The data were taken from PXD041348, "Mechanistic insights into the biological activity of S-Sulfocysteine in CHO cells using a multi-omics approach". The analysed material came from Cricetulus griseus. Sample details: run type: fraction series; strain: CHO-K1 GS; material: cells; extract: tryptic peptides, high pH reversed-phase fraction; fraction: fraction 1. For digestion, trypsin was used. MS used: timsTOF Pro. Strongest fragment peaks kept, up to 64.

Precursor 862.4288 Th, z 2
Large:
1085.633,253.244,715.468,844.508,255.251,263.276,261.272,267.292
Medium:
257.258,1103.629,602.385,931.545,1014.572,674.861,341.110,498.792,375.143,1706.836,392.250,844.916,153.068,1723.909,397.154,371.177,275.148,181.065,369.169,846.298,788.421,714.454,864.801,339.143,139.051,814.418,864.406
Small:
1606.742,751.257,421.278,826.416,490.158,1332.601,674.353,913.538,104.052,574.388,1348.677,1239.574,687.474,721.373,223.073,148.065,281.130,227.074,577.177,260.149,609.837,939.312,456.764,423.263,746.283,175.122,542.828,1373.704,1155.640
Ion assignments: 1332.60 y12, 392.25 b1 +[TMTpro]-S, 602.39 b3 +PL, 715.47 b4 +I, 844.51 b5 +E, 931.55 b6 +S, 1103.63 b8 +TA, 490.16 y4-NH3, 913.54 b6-H2O, 1014.57 b7-H2O, 574.39 a3, 687.47 a4, 104.05 imm M
Likeliest peptide: [TMTpro]-SPLIESTANMENN (prob. 0.99)
Explained intensity: 27% | Backbone bonds with an ion: 6 of 12 | Neutral mass: 1722.843 Da | Termini: one end was not made by the enzyme